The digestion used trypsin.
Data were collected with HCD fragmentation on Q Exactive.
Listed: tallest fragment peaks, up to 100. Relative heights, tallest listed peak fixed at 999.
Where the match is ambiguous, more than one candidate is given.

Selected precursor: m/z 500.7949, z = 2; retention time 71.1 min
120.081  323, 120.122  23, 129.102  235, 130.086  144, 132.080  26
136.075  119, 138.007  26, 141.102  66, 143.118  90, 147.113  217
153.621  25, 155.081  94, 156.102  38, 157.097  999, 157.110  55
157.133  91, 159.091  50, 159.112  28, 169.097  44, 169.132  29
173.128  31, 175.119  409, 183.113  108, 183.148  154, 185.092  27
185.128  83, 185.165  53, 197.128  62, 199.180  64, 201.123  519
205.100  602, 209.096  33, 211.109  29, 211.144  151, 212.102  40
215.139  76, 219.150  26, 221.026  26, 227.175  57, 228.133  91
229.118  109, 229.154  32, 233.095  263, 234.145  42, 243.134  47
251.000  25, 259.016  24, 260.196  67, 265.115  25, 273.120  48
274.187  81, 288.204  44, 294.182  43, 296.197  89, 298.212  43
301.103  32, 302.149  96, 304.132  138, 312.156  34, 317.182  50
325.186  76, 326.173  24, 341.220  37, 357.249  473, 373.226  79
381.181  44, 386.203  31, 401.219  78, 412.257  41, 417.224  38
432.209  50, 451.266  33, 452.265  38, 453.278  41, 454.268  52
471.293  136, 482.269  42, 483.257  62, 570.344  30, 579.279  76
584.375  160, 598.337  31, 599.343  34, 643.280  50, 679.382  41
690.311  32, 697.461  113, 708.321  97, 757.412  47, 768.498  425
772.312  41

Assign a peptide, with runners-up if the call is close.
{"TMAILNPLK": "99%"}

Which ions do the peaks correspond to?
{"y1-H2O": 129.102, "y1-NH3": 130.086, "y1": 147.113, "a2": 205.100, "b2": 233.095, "y2": 260.196, "AIL internal": 298.212, "b3": 304.132, "LNP internal": 325.186, "ILN internal": 341.220, "y3": 357.249, "AILN internal": 412.257, "y4-H2O": 453.278, "y4-NH3": 454.268, "y4": 471.293, "y5": 584.375, "y6": 697.461, "y7": 768.498}

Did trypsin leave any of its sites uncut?
None were missed.